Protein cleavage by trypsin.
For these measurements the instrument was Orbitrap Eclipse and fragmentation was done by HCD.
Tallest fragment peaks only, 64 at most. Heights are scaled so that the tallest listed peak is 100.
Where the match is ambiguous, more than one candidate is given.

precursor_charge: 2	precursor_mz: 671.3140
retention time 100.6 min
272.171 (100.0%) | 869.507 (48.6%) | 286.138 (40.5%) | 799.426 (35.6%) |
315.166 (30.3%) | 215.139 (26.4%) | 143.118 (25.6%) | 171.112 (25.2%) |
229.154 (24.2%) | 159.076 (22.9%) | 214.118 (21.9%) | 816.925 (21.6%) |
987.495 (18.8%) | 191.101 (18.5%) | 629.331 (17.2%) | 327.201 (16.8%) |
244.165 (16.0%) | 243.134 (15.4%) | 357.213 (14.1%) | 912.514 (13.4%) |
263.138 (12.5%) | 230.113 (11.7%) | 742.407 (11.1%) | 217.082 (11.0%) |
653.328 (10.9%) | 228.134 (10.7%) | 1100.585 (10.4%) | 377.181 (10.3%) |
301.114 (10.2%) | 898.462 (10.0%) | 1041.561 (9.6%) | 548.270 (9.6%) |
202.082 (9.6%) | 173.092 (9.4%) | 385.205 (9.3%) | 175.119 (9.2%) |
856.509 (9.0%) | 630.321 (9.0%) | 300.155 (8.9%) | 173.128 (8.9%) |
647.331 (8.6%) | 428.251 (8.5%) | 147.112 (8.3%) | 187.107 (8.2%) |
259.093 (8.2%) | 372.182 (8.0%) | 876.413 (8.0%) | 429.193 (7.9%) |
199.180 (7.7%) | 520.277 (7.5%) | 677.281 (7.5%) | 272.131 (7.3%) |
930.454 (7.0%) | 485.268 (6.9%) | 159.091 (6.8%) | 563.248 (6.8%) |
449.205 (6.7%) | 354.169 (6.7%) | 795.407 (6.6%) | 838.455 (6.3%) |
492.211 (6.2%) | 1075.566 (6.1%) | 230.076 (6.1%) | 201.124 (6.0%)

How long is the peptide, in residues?
A total of 13 residues.

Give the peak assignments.
b3: 286.138
a2: 143.118
b2: 171.112
y2: 191.101
b6-H2O: 629.331
a4: 357.213
y3-H2O: 230.113
y4-H2O: 377.181
internal-NDA: 301.114
b5: 548.270
y2-H2O: 173.092
b4: 385.205
b6: 647.331
b8: 876.413
a5: 520.277
y7-H2O: 677.281
y6-H2O: 563.248

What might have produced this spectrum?
LGDVYVNDAFGTA
Match probability: 0.99

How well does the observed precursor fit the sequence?
Calculation gives m/z 671.3197, hence an error of -8.5 ppm.

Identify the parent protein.
Phosphoglycerate kinase 1 (PGK1, P50310), residues 157 to 169 (shared; other genes: 5).

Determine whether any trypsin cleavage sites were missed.
The peptide contains none.

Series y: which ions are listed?
y2.